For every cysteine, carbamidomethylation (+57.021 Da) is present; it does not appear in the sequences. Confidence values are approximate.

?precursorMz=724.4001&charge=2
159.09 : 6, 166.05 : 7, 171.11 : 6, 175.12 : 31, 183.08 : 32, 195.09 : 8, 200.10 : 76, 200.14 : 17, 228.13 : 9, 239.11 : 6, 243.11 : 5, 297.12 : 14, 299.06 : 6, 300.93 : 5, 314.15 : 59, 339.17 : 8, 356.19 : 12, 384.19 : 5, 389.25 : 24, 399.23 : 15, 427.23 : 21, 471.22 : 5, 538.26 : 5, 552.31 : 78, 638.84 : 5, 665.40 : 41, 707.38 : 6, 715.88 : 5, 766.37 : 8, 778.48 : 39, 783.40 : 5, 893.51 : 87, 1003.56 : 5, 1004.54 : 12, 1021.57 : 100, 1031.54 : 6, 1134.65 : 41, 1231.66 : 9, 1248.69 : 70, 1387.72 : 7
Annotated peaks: 175.12 y1+, 389.25 y2+, 552.31 y3+, 665.40 y4+, 778.48 y5+, 893.51 y6+, 1021.57 y7+, 1134.65 y8+, 1248.69 y9+, 200.10 b2+, 314.15 b3+, 427.23 b4+, 783.40 b7+, 1003.56 y7-H2O+, 1004.54 y7-NH3+, 1231.66 y9-NH3+, 183.08 b2-NH3+, 297.12 b3-NH3+, 538.26 b5-NH3+, 766.37 b7-NH3+, 399.23 a4+, 715.88 precursor-NH3++, 200.14 int. NL-CO, 228.13 int. NL, 243.11 int. QN, 356.19 int. QNL, 471.22 int. NLQD
What it could be: {"AQNLQDLIYK[hydroxyisobutyryl]R": 0.90}
Modifications: hydroxyisobutyrylation on K10
Chemical formula: C64H106N18O20
Calculated mass: 1446.7831 Da
Error: +1.8 ppm
Cleavages seen: 9 of 10
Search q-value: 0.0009
Precursor neutral mass: 1446.786 Da
Residues whose order the peaks leave open: A1-Q2

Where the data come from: Mycelia grown in YEPD, lysed in urea buffer, TCA/acetone precipitated, trypsin digested, high-pH reverse-phase fractionated, anti-lactyllysine immunoaffinity enriched; nanoLC C18 reversed-phase, Q Exactive Orbitrap data-dependent MS/MS. Sample details: organism: Botrytis cinerea; strain: B05.10; material: mycelium; genotype: wild type; medium: YEPD; extract: anti-lactyllysine enriched tryptic peptides. Protease for the digest: trypsin. Instrument: Q Exactive HF; fragmentation: HCD.